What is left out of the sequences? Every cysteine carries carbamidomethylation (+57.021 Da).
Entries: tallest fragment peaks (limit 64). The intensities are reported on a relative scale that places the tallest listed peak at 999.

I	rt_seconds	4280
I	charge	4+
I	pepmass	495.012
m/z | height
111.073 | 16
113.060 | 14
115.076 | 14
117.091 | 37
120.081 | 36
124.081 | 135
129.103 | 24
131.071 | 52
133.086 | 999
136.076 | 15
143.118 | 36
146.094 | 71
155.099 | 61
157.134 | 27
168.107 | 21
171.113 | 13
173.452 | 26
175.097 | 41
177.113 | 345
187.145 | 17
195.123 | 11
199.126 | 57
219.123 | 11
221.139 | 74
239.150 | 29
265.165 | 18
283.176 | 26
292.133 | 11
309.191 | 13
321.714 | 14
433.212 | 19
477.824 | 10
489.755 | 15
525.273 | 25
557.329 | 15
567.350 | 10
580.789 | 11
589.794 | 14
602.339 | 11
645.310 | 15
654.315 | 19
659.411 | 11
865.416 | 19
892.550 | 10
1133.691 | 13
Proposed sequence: IKLDSIEEAIDDFRQGK, probability 0.90
PTMs: none | Chemical formula: C86H141N23O30 | Theoretical neutral mass: 1976.0215 Da | Bonds covered: 6 of 16 | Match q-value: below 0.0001 | Stretches of unproven order: I1-S5, D11-K17
Peak labels: 865.416 = y7, 433.212 = y7^2, 489.755 = y8^2, 525.273 = y9^2, 589.794 = y10^2, 654.315 = y11^2, 557.329 = b5, 129.103 = y1-18, 580.789 = y10-18^2, 645.310 = y11-18^2, 120.081 = imm(F)

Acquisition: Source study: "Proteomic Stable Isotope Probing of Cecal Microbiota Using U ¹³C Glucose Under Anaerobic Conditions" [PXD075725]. The digesting enzyme was trypsin. How were the spectra acquired? On Orbitrap Fusion Lumos, using HCD.